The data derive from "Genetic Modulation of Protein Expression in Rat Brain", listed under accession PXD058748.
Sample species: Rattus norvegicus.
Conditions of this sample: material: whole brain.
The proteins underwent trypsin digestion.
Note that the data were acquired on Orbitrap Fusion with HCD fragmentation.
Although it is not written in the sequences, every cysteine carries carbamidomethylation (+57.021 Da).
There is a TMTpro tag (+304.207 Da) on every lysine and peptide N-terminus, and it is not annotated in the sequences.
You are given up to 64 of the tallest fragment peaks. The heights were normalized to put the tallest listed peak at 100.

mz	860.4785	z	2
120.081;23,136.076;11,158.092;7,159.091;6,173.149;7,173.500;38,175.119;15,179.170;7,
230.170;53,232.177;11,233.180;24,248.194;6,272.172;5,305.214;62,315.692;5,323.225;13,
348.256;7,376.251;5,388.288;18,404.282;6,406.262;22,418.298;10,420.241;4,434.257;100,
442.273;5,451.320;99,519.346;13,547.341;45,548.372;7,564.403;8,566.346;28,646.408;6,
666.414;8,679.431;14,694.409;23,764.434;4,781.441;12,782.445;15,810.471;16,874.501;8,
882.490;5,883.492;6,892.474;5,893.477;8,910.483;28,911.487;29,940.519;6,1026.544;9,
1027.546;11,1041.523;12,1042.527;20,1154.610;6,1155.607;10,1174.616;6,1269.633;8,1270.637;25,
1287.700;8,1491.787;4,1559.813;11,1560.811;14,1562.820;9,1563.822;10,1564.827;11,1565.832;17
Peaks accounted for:
434.26	b1
451.32	y1
305.21	intact tag
547.34	b2
911.49	b5 iso1
910.48	b5
566.35	y2
694.41	b3
120.08	immonium F
406.26	a1
810.47	y4
679.43	y3
519.35	a2
781.44	b4
1041.52	b6
1027.55	y6 iso1
1155.61	y7-H2O
1026.54	y6
666.41	a3
1269.63	b8
1154.61	b7
892.47	b5-H2O
882.49	a5
Likeliest peptide: ELFSEMLDK
Conf.: 99%
Modifications: only the fixed ones | Calculated monoisotopic mass: 1718.9410 Da | Intensity explained: 56% | Protein match: Intraflagellar transport 27 (Ift27, A0A8I5ZYK4) | Residues: 122-130 | Observed mass: 1718.942 Da